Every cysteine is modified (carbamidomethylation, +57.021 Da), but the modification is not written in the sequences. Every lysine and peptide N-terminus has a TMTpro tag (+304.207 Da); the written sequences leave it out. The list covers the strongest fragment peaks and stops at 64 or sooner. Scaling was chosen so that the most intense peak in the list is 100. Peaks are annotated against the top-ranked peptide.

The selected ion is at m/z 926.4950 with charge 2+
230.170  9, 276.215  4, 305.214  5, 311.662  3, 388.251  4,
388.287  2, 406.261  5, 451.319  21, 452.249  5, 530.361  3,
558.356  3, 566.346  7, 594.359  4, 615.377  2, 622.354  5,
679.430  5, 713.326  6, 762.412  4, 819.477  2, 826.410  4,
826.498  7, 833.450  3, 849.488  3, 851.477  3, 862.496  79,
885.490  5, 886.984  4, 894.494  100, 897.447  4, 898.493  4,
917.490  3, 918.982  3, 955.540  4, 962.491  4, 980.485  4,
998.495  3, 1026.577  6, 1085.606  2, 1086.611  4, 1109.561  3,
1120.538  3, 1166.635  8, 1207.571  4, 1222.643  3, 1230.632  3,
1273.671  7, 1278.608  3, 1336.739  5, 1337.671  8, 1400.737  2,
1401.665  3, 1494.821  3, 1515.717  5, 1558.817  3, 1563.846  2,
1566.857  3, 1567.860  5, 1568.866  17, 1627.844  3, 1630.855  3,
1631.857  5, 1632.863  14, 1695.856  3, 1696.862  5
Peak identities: 451.319 y1, 566.346 y2, 679.430 y3, 826.498 y4, 955.540 y5, 1026.577 y6, 1230.632 y8, 1400.737 y10, 452.249 b1, 622.354 b3, 826.410 b5, 897.447 b6, 1401.665 b10, 1166.635 y8-CH4SO, 1336.739 y10-CH4SO, 558.356 b3-CH4SO, 615.377 b4-CH4SO, 762.412 b5-CH4SO, 833.450 b6-CH4SO, 962.491 b7-CH4SO, 1109.561 b8-CH4SO, 1222.643 b9-CH4SO, 1337.671 b10-CH4SO, 594.359 a3, 894.494 parent-CH4SO^2, 917.490 parent-H2O^2, 305.214 tag ion
Rank 1: M[Oxidation]GIGM[Oxidation]AEFLDK
Probability correct: 99%
Elemental formula: C69[13C]14H136N14[15N]4O24S2 | Theoretical neutral mass: 1850.9767 Da | Error: -0.7 ppm | Share of listed intensity explained: 49% | Bond coverage: 8 of 10 | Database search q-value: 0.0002 | Observed mass: 1850.975 Da | Residues whose order the peaks leave open: G2-I3, G4-M5

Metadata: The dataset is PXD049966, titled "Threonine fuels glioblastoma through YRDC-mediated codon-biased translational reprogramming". The biological source of the sample is Homo sapiens. Cell pellets lysed in NP-40 buffer with protease and phosphatase inhibitors; 50 µg protein trypsin-digested, TMTpro labelled, fractionated, and analysed on an Orbitrap Fusion Lumos with MS2 acquisition. The sample: strain: GSC456; material: glioblastoma stem cells; health: glioblastoma; fraction: 04. The digesting enzyme was trypsin. Note that the data were acquired on Orbitrap Fusion Lumos with HCD fragmentation.